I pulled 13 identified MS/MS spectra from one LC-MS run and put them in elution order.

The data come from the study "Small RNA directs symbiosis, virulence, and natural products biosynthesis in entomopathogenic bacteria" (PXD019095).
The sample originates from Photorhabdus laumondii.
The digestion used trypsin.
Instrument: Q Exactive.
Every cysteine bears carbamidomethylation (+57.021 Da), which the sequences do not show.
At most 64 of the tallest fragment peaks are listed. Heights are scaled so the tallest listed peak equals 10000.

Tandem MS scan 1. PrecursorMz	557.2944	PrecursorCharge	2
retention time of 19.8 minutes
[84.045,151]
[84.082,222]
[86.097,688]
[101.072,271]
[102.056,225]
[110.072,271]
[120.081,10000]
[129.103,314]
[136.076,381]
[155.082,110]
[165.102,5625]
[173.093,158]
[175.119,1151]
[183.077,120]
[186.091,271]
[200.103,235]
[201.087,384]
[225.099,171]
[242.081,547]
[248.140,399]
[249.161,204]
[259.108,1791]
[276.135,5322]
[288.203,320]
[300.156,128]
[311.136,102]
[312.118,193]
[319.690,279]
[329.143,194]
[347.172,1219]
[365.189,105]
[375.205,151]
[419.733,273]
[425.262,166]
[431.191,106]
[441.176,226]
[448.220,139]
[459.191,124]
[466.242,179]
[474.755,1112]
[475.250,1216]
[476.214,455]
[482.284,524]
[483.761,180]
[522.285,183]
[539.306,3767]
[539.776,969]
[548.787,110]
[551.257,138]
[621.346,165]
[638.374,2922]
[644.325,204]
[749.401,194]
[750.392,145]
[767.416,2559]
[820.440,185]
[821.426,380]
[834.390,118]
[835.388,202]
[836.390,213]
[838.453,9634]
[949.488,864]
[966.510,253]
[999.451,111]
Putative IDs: {"FQAEVGGHLR": "99%"}
Chemical formula: C49H76N16O14
Theoretical neutral mass: 1112.5727 Da
Share of listed intensity explained: 82%
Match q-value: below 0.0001
Precursor neutral mass: 1112.574 Da
Assignments: E-H2O immonium = 84.045, L/I immonium = 86.097, Q immonium = 101.072, E immonium = 102.056, H immonium = 110.072, F immonium = 120.081, int AE-CO = 173.093, y1+ = 175.119, int AE-H2O = 183.077, int QA = 200.103, int AE = 201.087, a2+ = 248.140, b2-NH3+ = 259.108, b2+ = 276.135, y2+ = 288.203, int AEV = 300.156, int QAE-H2O = 311.136, y6++ = 319.690, int QAE = 329.143, b3+ = 347.172, int GGHL = 365.189, y7-H2O++ = 375.205, y8++ = 419.733, y3+ = 425.262, a4+ = 448.220, b4-NH3+ = 459.191, y9-H2O++ = 474.755, y9-NH3++ = 475.250, b4+ = 476.214, y4+ = 482.284, y9++ = 483.761, y5+ = 539.306, y6-NH3+ = 621.346, y6+ = 638.374, y7-H2O+ = 749.401, y7-NH3+ = 750.392, y7+ = 767.416, y8-H2O+ = 820.440, y8-NH3+ = 821.426, y8+ = 838.453, y9-NH3+ = 949.488, y9+ = 966.510

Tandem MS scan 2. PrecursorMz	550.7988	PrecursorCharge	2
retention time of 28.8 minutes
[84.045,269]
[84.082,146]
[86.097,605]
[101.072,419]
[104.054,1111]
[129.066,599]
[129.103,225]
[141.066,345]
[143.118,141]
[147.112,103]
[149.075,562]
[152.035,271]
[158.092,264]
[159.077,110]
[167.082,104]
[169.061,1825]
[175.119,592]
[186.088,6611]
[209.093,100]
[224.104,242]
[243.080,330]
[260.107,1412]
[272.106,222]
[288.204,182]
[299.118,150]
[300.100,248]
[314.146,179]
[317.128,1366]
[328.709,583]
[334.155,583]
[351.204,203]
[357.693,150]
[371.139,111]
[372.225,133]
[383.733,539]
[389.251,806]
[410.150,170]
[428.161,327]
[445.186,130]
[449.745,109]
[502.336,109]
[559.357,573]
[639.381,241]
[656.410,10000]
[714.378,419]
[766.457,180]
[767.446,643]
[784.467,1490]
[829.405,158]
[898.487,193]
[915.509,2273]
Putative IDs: {"GQMQPGITLR": "99%"}
Chemical formula: C46H81N15O14S
Theoretical neutral mass: 1099.5808 Da
Share of listed intensity explained: 86%
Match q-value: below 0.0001
Precursor neutral mass: 1099.583 Da
Assignments: Q-NH3 immonium = 84.045, L/I immonium = 86.097, Q immonium = 101.072, M immonium = 104.054, a2+ = 158.092, b2-NH3+ = 169.061, y1+ = 175.119, b2+ = 186.088, int QM = 260.107, y2+ = 288.204, b3-H2O+ = 299.118, b3-NH3+ = 300.100, b3+ = 317.128, y6++ = 328.709, y3-NH3+ = 372.225, y7-H2O++ = 383.733, y3+ = 389.251, b4-NH3+ = 428.161, b4+ = 445.186, y8-NH3++ = 449.745, y4+ = 502.336, y5+ = 559.357, y6-NH3+ = 639.381, y6+ = 656.410, y7-H2O+ = 766.457, y7-NH3+ = 767.446, y7+ = 784.467, y8-NH3+ = 898.487, y8+ = 915.509

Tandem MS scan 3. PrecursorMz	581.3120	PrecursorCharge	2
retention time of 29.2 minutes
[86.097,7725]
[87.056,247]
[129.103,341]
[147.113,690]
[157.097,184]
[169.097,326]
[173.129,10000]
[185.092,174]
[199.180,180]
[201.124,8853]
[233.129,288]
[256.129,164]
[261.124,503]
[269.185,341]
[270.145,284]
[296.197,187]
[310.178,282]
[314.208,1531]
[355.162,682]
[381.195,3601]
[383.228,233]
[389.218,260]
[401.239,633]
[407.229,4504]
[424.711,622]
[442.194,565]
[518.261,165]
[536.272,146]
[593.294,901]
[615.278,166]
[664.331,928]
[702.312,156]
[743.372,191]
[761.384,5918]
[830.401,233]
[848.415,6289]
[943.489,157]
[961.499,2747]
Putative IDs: {"SLISPAGEPYK": "99%"}
Chemical formula: C53H84N12O17
Theoretical neutral mass: 1160.6077 Da
Share of listed intensity explained: 97%
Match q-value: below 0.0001
Precursor neutral mass: 1160.609 Da
Assignments: L/I immonium = 86.097, y1-H2O+ = 129.103, y1+ = 147.113, int SP-CO = 157.097, int PA = 169.097, a2+ = 173.129, int SP = 185.092, b2+ = 201.124, int PY-CO = 233.129, int SPA = 256.129, int PY = 261.124, b3-H2O+ = 296.197, y2+ = 310.178, b3+ = 314.208, int PAGE = 355.162, y7++ = 381.195, b4-H2O+ = 383.228, y3-H2O+ = 389.218, b4+ = 401.239, y3+ = 407.229, y8++ = 424.711, y4-H2O+ = 518.261, y4+ = 536.272, y5+ = 593.294, int PAGEPY = 615.278, y6+ = 664.331, y7-H2O+ = 743.372, y7+ = 761.384, y8-H2O+ = 830.401, y8+ = 848.415, y9-H2O+ = 943.489, y9+ = 961.499

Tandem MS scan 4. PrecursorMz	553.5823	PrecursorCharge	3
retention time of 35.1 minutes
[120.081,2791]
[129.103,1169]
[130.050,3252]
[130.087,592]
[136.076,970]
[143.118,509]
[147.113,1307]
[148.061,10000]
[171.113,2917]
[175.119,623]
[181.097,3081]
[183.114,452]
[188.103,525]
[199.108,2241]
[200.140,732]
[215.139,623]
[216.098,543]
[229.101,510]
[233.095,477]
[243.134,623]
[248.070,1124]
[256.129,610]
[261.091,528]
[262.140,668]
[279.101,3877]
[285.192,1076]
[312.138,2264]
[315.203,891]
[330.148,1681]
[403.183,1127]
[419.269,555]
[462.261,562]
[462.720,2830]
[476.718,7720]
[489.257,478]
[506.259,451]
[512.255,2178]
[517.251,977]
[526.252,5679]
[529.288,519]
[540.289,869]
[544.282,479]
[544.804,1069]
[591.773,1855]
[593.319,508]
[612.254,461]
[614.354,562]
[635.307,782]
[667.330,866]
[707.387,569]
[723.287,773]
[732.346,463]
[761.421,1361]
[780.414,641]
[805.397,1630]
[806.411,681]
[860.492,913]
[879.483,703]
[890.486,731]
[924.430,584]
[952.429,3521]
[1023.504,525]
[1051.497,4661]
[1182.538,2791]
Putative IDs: {"LEHHSSNFVMPTME": "99%"}
Chemical formula: C71H107N19O23S2
Theoretical neutral mass: 1657.7229 Da
Share of listed intensity explained: 66%
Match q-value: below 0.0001
Precursor neutral mass: 1657.725 Da
Assignments: F immonium = 120.081, y1-H2O+ = 130.050, y1+ = 148.061, int PT-CO = 171.113, int PT-H2O = 181.097, int PT = 199.108, a2+ = 215.139, int MP = 229.101, int TM = 233.095, b2+ = 243.134, y2-H2O+ = 261.091, y2+ = 279.101, int MPT-H2O = 312.138, int MPT = 330.148, b7++ = 403.183, b8++ = 476.718, a4+ = 489.257, b4+ = 517.251, b9++ = 526.252, b10++ = 591.773, a8+ = 924.430, b8+ = 952.429, a9+ = 1023.504, b9+ = 1051.497, b10+ = 1182.538

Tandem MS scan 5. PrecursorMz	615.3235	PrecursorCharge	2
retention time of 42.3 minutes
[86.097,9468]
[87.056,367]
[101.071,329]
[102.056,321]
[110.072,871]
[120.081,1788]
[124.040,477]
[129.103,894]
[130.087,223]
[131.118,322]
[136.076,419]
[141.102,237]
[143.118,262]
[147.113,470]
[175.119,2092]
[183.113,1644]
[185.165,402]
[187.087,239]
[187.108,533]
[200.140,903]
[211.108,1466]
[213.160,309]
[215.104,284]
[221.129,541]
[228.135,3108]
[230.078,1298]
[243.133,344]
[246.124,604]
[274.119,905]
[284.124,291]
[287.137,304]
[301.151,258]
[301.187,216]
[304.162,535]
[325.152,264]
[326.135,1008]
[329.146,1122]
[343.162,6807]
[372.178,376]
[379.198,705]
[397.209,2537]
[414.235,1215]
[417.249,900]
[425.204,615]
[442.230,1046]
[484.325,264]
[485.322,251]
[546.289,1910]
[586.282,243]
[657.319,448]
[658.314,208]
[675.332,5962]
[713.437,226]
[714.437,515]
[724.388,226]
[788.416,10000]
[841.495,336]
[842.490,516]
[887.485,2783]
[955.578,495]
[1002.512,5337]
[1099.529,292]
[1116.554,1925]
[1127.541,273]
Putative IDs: {"LNDVIEEIER": "99%"}
Chemical formula: C52H88N14O20
Theoretical neutral mass: 1228.6299 Da
Share of listed intensity explained: 78%
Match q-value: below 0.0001
Precursor neutral mass: 1228.632 Da
Assignments: L/I immonium = 86.097, N immonium = 87.056, E immonium = 102.056, y1+ = 175.119, int VI-CO = 185.165, int DV-CO = 187.108, a2+ = 200.140, b2-NH3+ = 211.108, int VI = 213.160, int DV = 215.104, b2+ = 228.135, int ND = 230.078, int IE = 243.133, y2-NH3+ = 287.137, y2+ = 304.162, b3-H2O+ = 325.152, b3-NH3+ = 326.135, int NDV = 329.146, b3+ = 343.162, int IEE = 372.178, a4+ = 414.235, y3+ = 417.249, b4-NH3+ = 425.204, b4+ = 442.230, y4+ = 546.289, y5-H2O+ = 657.319, y5-H2O+ iso1 = 658.314, y5+ = 675.332, y6+ = 788.416, y7+ = 887.485, y8+ = 1002.512, y9-NH3+ = 1099.529, y9+ = 1116.554

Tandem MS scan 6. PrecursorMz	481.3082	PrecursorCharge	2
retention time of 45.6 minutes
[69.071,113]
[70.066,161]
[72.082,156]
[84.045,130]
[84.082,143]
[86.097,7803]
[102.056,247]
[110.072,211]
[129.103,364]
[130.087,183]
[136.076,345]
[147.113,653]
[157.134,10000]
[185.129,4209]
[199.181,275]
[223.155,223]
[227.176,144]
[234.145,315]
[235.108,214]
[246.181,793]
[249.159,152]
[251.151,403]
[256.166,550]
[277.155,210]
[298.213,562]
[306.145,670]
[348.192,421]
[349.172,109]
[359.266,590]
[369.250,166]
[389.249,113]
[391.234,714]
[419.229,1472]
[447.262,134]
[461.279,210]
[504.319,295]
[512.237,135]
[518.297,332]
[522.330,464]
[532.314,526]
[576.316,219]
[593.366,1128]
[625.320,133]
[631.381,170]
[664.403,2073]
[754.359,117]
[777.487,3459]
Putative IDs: {"AILAAYIVK": "99%"}
Chemical formula: C47H80N10O11
Theoretical neutral mass: 960.6008 Da
Share of listed intensity explained: 89%
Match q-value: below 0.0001
Precursor neutral mass: 960.602 Da
Assignments: V immonium = 72.082, K-NH3 immonium = 84.082, L/I immonium = 86.097, y1-H2O+ = 129.103, y1-NH3+ = 130.087, Y immonium = 136.076, y1+ = 147.113, a2+ = 157.134, b2+ = 185.129, int IL-CO = 199.181, int IL = 227.176, int AY = 235.108, y2+ = 246.181, int YI-CO = 249.159, int LAA = 256.166, int YI = 277.155, b3+ = 298.213, int AAY = 306.145, int AYI = 348.192, y3+ = 359.266, b4+ = 369.250, y7++ = 389.249, int LAAY = 419.229, int AYIV = 447.262, y4-H2O+ = 504.319, y4+ = 522.330, y5+ = 593.366, y6+ = 664.403, y7+ = 777.487

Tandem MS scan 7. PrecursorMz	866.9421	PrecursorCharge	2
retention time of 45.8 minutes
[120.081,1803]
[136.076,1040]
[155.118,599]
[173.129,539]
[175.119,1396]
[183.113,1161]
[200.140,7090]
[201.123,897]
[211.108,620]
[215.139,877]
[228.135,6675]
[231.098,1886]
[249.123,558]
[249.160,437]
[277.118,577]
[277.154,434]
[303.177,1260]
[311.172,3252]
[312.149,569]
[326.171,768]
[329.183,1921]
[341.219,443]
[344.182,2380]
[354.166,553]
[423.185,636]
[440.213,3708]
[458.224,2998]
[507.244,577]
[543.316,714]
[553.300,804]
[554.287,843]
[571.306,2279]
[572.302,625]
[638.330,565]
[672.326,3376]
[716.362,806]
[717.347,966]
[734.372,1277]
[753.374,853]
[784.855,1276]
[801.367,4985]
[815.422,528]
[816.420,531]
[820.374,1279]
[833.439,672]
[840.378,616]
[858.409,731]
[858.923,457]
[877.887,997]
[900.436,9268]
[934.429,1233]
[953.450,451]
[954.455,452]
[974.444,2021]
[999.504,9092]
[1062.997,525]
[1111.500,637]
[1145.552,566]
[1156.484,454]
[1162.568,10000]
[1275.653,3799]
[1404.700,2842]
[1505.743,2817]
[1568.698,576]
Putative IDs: {"NLTELYVVETMHQR": "99%"}
Chemical formula: C75H121N21O24S
Theoretical neutral mass: 1731.8614 Da
Share of listed intensity explained: 74%
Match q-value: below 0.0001
Precursor neutral mass: 1731.870 Da
Assignments: Y immonium = 136.076, y1+ = 175.119, a2+ = 200.140, b2-NH3+ = 211.108, int LT = 215.139, b2+ = 228.135, int TE = 231.098, int LY-CO = 249.160, int LY = 277.154, y2+ = 303.177, b3-H2O+ = 311.172, int LTE-H2O = 326.171, b3+ = 329.183, int LTE = 344.182, b4-H2O+ = 440.213, b4+ = 458.224, int TELY = 507.244, a5+ = 543.316, b5-H2O+ = 553.300, b5-NH3+ = 554.287, b5+ = 571.306, b5+ iso1 = 572.302, y10++ = 638.330, y5+ = 672.326, b6-H2O+ = 716.362, b6-NH3+ = 717.347, b6+ = 734.372, y12++ = 753.374, y6+ = 801.367, b7-H2O+ = 815.422, b7-NH3+ = 816.420, b7+ = 833.439, y7+ = 900.436, y8+ = 999.504, y10+ = 1275.653, y11+ = 1404.700, y12+ = 1505.743

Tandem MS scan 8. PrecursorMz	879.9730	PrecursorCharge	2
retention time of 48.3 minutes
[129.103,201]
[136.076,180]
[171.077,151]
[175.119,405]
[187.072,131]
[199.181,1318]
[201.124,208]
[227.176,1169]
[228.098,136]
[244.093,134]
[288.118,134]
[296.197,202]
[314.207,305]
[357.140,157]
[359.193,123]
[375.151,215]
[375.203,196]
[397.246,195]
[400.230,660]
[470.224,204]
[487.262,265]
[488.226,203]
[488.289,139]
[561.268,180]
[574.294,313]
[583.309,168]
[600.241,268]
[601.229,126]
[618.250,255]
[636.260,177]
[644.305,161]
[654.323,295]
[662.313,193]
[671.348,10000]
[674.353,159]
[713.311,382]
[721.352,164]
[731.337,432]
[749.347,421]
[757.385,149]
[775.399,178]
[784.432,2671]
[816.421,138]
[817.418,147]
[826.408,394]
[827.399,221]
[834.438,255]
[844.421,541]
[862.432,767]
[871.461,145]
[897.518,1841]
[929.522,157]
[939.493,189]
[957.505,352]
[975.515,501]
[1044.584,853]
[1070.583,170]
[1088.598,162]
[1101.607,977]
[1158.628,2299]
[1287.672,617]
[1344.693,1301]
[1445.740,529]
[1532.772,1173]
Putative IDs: {"ILSTGEGGFIIPSSPQR": "99%"}
Chemical formula: C78H127N21O25
Theoretical neutral mass: 1757.9312 Da
Share of listed intensity explained: 84%
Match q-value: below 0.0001
Precursor neutral mass: 1757.931 Da
Assignments: y1+ = 175.119, int GE = 187.072, a2+ = 199.181, int LS = 201.124, b2+ = 227.176, int GEG = 244.093, int TGE = 288.118, b3-H2O+ = 296.197, b3+ = 314.207, int LSTG = 359.193, int STGE = 375.151, int GGFI = 375.203, b4-H2O+ = 397.246, y3+ = 400.230, y4+ = 487.262, y5+ = 574.294, b6-H2O+ = 583.309, y6-NH3+ = 654.323, y6+ = 671.348, y7+ = 784.432, a9+ = 834.438, b9-H2O+ = 844.421, b9+ = 862.432, precursor-NH3++ = 871.461, y8+ = 897.518, b10-H2O+ = 957.505, b10+ = 975.515, y9+ = 1044.584, b11-H2O+ = 1070.583, b11+ = 1088.598, y10+ = 1101.607, y11+ = 1158.628, y12+ = 1287.672, y13+ = 1344.693, y14+ = 1445.740, y15+ = 1532.772

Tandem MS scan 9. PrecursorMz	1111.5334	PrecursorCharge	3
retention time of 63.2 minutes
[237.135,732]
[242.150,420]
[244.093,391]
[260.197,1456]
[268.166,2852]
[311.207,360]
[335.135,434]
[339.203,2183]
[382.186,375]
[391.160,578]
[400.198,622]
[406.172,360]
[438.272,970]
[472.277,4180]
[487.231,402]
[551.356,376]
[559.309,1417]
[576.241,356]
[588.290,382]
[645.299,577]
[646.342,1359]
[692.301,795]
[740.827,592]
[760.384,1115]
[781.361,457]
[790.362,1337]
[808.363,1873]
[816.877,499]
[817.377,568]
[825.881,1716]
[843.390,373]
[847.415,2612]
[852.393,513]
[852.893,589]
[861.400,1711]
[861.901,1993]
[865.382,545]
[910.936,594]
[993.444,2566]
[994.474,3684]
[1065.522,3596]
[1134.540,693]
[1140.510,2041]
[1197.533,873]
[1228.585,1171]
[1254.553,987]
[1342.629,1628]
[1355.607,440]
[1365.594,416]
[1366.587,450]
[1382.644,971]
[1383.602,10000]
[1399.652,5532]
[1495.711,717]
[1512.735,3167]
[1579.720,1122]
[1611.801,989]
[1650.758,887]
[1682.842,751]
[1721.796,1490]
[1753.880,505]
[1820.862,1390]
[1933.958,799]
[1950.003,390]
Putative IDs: {"HVYSTGYGQFGGEPVAAVIGNYAFSNSSPDIK": "99%"}
Chemical formula: C151H218N38O48
Theoretical neutral mass: 3331.5786 Da
Share of listed intensity explained: 93%
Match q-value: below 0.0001
Precursor neutral mass: 3331.578 Da
Assignments: b2+ = 237.135, int VAA = 242.150, int GGE = 244.093, y2+ = 260.197, int PVA = 268.166, int GNY = 335.135, int PVAA = 339.203, b3-H2O+ = 382.186, int FGGE = 391.160, b3+ = 400.198, int GYGQ = 406.172, int PVAAV = 438.272, y4+ = 472.277, b4+ = 487.231, int PVAAVI = 551.356, y5+ = 559.309, b6+ = 645.299, y6+ = 646.342, b13++ = 692.301, b14++ = 740.827, y7+ = 760.384, b15-H2O++ = 781.361, b15++ = 790.362, b7+ = 808.363, b16-H2O++ = 816.877, b16-H2O++ iso1 = 817.377, b16++ = 825.881, y8+ = 847.415, b17-H2O++ = 852.393, b17-NH3++ = 852.893, b17++ = 861.400, b17++ iso1 = 861.901, b8+ = 865.382, b18++ = 910.936, b9+ = 993.444, y10+ = 1065.522, b22++ = 1134.540, b10+ = 1140.510, b11+ = 1197.533, y11+ = 1228.585, b12+ = 1254.553, y12+ = 1342.629, a13+ = 1355.607, b13-H2O+ = 1365.594, b13-H2O+ iso1 = 1366.587, b13+ = 1383.602, y13+ = 1399.652, y14-NH3+ = 1495.711, y14+ = 1512.735, b15+ = 1579.720, y15+ = 1611.801, b16+ = 1650.758, y16+ = 1682.842, b17+ = 1721.796, y17+ = 1753.880, b18+ = 1820.862, b19+ = 1933.958, y19+ = 1950.003

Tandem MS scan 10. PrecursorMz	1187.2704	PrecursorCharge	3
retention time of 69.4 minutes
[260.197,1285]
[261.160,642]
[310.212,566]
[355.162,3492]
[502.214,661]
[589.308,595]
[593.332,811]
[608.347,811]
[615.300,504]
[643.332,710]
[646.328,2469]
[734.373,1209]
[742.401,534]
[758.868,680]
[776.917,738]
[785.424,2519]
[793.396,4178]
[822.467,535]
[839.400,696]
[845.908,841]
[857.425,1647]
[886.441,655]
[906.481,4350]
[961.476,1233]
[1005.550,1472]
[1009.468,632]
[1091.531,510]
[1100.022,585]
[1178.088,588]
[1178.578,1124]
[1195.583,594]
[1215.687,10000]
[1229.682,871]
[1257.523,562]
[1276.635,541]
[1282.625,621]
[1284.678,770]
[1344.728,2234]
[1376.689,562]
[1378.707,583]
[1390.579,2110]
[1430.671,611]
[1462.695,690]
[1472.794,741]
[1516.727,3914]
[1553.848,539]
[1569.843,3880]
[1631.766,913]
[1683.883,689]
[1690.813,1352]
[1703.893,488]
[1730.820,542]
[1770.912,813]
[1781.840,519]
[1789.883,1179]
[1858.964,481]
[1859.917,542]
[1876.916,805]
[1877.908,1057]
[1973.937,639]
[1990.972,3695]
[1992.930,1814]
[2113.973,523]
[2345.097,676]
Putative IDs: {"IFSDGDAVRPFAGELDVSNPQEPLVIFGGGNVSR": "99%"}
Chemical formula: C158H243N43O51
Theoretical neutral mass: 3558.7743 Da
Share of listed intensity explained: 65%
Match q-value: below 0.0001
Precursor neutral mass: 3558.789 Da
Assignments: b2+ = 261.160, int PLV = 310.212, int PQE = 355.162, y6+ = 589.308, y12++ = 608.347, y7+ = 646.328, y15-NH3++ = 776.917, y15++ = 785.424, y8+ = 793.396, b16++ = 845.908, b17-H2O++ = 886.441, y9+ = 906.481, b9+ = 961.476, y10+ = 1005.550, b21-NH3++ = 1100.022, y12+ = 1215.687, b12+ = 1276.635, y13+ = 1344.728, b14+ = 1462.695, y14+ = 1472.794, y15+ = 1569.843, y16+ = 1683.883, b16+ = 1690.813, y17+ = 1770.912, b17+ = 1789.883, b18+ = 1876.916, b18+ iso1 = 1877.908, b19-NH3+ = 1973.937, b19+ = 1990.972, b22+ = 2345.097

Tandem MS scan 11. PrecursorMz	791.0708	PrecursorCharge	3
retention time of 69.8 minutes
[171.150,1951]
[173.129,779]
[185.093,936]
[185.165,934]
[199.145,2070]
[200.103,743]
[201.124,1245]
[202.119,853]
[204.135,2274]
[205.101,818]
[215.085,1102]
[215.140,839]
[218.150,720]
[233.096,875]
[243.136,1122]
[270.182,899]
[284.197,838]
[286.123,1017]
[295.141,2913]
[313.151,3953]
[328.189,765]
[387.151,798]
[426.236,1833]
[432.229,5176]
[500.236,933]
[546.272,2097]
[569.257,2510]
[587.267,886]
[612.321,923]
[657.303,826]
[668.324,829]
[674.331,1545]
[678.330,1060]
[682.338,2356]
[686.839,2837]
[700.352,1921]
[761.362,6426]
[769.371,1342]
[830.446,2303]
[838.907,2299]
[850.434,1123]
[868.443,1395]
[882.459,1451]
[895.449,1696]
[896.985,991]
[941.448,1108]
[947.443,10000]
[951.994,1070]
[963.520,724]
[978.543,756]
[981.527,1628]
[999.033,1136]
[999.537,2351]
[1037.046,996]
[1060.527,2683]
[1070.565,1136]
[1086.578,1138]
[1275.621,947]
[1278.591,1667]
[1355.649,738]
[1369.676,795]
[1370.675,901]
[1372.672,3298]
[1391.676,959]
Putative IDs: {"LSIGDDVISVPSQIWSQNPMGK": "99%"}
Chemical formula: C104H167N27O34S
Theoretical neutral mass: 2370.1889 Da
Share of listed intensity explained: 60%
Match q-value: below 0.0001
Precursor neutral mass: 2370.191 Da
Assignments: a2+ = 173.129, int PS = 185.093, b2+ = 201.124, y2+ = 204.135, int PMG = 286.123, int PSQ-H2O = 295.141, int PSQ = 313.151, int DVI = 328.189, int GDDV = 387.151, int PSQI = 426.236, y4+ = 432.229, y5+ = 546.272, int PSQIW = 612.321, y6-NH3+ = 657.303, y6+ = 674.331, y12-NH3++ = 678.330, b7-H2O+ = 682.338, y12++ = 686.839, b7+ = 700.352, y7+ = 761.362, b9-H2O+ = 882.459, y8+ = 947.443, b10-H2O+ = 981.527, b10+ = 999.537, y9+ = 1060.527, y11+ = 1275.621, y12-NH3+ = 1355.649, y12+ = 1372.672

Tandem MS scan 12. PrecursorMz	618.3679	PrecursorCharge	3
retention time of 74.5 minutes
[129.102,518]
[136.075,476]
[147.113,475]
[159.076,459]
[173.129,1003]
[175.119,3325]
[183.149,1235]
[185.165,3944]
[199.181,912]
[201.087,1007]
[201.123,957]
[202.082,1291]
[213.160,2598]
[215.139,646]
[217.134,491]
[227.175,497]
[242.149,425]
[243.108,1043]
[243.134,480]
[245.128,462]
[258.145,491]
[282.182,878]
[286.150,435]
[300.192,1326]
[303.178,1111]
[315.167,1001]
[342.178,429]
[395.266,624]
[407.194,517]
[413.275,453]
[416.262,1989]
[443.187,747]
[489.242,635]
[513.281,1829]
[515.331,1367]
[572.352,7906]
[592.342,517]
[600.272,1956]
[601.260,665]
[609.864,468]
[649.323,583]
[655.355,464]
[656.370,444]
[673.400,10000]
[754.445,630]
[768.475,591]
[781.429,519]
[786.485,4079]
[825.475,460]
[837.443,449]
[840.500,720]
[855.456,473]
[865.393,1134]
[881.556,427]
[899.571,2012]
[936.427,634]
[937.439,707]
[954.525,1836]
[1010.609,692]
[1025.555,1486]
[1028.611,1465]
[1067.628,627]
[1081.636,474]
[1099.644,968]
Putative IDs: {"VLSIVNQAELLTGVLQR": "99%"}
Chemical formula: C82H145N23O25
Theoretical neutral mass: 1852.0782 Da
Share of listed intensity explained: 74%
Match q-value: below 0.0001
Precursor neutral mass: 1852.082 Da
Assignments: int TG = 159.076, int LS-CO = 173.129, y1+ = 175.119, a2+ = 185.165, int LL-CO = 199.181, int AE = 201.087, int LS = 201.123, b2+ = 213.160, int LT = 215.139, int LL = 227.175, int LQ = 242.149, int NQ = 243.108, int EL = 243.134, int TGV = 258.145, b3-H2O+ = 282.182, y2-NH3+ = 286.150, b3+ = 300.192, y2+ = 303.178, int VNQ = 342.178, b4-H2O+ = 395.266, b4+ = 413.275, y3+ = 416.262, int NQAE = 443.187, y4+ = 515.331, y5+ = 572.352, y6-NH3+ = 656.370, y6+ = 673.400, b7+ = 754.445, y7-H2O+ = 768.475, y7+ = 786.485, y8-H2O+ = 881.556, y8+ = 899.571, b9+ = 954.525, y9-H2O+ = 1010.609, y9+ = 1028.611, y10-H2O+ = 1081.636, y10+ = 1099.644

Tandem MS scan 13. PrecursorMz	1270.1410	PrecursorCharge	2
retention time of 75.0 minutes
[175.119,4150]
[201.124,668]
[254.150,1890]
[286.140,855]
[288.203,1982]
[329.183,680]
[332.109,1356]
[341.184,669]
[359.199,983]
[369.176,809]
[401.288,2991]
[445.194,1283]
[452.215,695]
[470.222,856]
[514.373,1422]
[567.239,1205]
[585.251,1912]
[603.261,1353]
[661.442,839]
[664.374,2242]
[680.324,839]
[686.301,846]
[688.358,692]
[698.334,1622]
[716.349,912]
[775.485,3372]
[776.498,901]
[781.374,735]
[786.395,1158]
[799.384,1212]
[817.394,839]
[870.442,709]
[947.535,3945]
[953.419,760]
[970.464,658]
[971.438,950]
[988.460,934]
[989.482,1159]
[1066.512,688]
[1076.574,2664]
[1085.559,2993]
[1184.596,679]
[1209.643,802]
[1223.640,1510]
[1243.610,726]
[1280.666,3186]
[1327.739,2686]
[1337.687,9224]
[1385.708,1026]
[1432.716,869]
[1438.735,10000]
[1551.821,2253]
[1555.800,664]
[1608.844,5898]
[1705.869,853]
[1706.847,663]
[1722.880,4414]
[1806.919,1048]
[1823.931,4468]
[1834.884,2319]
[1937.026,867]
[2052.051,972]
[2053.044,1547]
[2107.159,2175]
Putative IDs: {"GTISEDLTNGLTGGFEGDNFLLIR": "99%"}
Chemical formula: C111H175N29O39
Theoretical neutral mass: 2538.2602 Da
Share of listed intensity explained: 75%
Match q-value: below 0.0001
Precursor neutral mass: 2538.267 Da
Assignments: y1+ = 175.119, int IS = 201.124, b3-H2O+ = 254.150, y2+ = 288.203, int LTN = 329.183, int SED = 332.109, b4-H2O+ = 341.184, y3+ = 401.288, int ISED = 445.194, b5-H2O+ = 470.222, y4+ = 514.373, b6-H2O+ = 585.251, b6+ = 603.261, y5+ = 661.442, a7+ = 688.358, b7-H2O+ = 698.334, b7+ = 716.349, y6+ = 775.485, y6+ iso1 = 776.498, b8-H2O+ = 799.384, b8+ = 817.394, y8+ = 947.535, b10-NH3+ = 971.438, b10+ = 988.460, y9+ = 1076.574, y10+ = 1223.640, y11+ = 1280.666, y12+ = 1337.687, y13+ = 1438.735, y14+ = 1551.821, y15+ = 1608.844, y16-NH3+ = 1705.869, y16-NH3+ iso1 = 1706.847, y16+ = 1722.880, y17-NH3+ = 1806.919, y17+ = 1823.931, y18+ = 1937.026, y19+ = 2052.051, y19+ iso1 = 2053.044